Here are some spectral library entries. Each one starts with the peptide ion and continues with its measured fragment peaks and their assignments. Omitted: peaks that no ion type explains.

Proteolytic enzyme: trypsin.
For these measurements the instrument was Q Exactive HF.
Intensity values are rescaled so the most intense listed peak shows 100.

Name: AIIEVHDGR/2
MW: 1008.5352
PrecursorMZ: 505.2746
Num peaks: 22
110.0710 21 Imm-H
157.1327 100 a2
158.0916 10 y1-NH3
175.1182 48 y1
185.1273 52 b2
201.1218 20 internal EV-CO
215.1380 15 internal IE-CO
229.1157 16 internal EV
232.1393 61 y2
242.6161 12 y4^2
243.1328 24 internal IE
292.1503 16 y5^2
298.2119 13 b3
347.1655 15 y3
356.6707 9 y6^2
413.2143 26 y7^2
427.2542 8 b4
484.2256 38 y4
583.2920 56 y5
694.3244 10 y6-H2O
712.3339 70 y6
825.4172 71 y7
Match probability: 0.99

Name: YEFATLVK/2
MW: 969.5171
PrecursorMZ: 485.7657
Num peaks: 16
102.0551 6 Imm-E
120.0803 23 Imm-F
129.1017 24 y1-H2O
130.0857 10 y1-NH3
136.0750 100 Imm-Y
147.1120 18 y1
246.1810 6 y2
265.1171 34 a2
293.1120 12 b2
302.1496 6 internal FAT-H2O
314.2068 7 internal TLV
320.1604 7 internal FAT
460.3119 6 y4
531.3458 6 y5
678.4167 20 y6
807.4557 7 y7
Match probability: 0.99

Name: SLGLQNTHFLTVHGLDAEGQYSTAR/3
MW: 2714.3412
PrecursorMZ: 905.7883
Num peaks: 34
101.0707 18 Imm-Q
110.0710 91 Imm-H
143.1175 15 internal LG-CO
171.1124 14 internal LG
173.1277 100 a2
175.1185 31 y1
201.1225 50 b2
258.1435 80 b3
597.3010 14 y5
702.8255 65 y13^2
753.3996 22 b14^2
782.3748 49 y7
839.0833 19 y23^3
859.4285 17 y16^2
867.4564 17 b16^2
911.4177 29 y8
932.9739 15 y17^2
933.4688 19 y17^2 M+1
982.4571 62 y9
998.5041 14 b9
1001.4825 25 y18^2
1097.4801 56 y10
1100.5316 16 y20-NH3^2
1109.0383 26 y20^2
1111.5839 15 b10
1164.5577 28 y21-NH3^2
1194.6394 19 b11-H2O
1210.5730 25 y11
1212.6345 14 b11
1249.6129 16 y23-NH3^2
1267.5831 95 y12
1293.6899 15 b12-H2O
1311.7025 21 b12
1404.6489 28 y13
Match probability: 0.99

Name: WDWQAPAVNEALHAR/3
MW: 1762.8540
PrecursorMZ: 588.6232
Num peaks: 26
110.0710 24 Imm-H
141.1020 18 internal AP-CO
143.1171 23 internal AV-CO
159.0909 100 Imm-W
169.0961 36 internal AP
171.1118 8 internal AV
175.1187 22 y1
246.1546 11 y2
268.1645 8 internal PAV
274.1179 13 a2
302.1127 20 b2
383.2139 21 y3
455.2558 12 y8^2
496.2956 17 y4
530.7770 8 y10-NH3^2
539.2922 47 y10^2
567.3310 24 y5
574.8106 7 y11^2
630.3370 8 y12-NH3^2
670.2609 10 b5-NH3
696.3698 19 y6
810.4155 48 y7
909.4839 22 y8
980.5171 18 y9
1077.5707 47 y10
1148.6145 14 y11
Match probability: 0.99